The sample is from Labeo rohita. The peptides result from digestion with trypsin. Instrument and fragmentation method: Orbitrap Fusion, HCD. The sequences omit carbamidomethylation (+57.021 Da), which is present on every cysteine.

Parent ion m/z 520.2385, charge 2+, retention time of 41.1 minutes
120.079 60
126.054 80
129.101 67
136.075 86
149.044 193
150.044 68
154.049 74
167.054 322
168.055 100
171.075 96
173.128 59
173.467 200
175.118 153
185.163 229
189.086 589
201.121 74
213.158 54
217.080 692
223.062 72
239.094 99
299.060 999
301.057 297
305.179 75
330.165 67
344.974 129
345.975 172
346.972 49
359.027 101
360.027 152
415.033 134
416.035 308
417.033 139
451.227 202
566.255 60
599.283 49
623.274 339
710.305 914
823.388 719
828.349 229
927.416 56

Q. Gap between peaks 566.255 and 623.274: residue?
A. The gap is 57.019, which matches glycine (G), residue mass 57.021.

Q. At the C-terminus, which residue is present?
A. Arginine, symbol R.

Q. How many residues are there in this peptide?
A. It contains 9 residues.

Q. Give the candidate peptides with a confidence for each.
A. {"SELSGDFER": "99%"}

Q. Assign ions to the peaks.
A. 175.118 = y1; 451.227 = y3; 566.255 = y4; 623.274 = y5; 710.305 = y6; 823.388 = y7; 217.080 = b2; 330.165 = b3; 189.086 = a2; 173.128 = int. LS-28; 201.121 = int. LS; 120.079 = immonium F

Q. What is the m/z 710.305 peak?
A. At m/z 710.305 the ion is y6, which denotes the last 6 residues (SGDFER), charge 1+.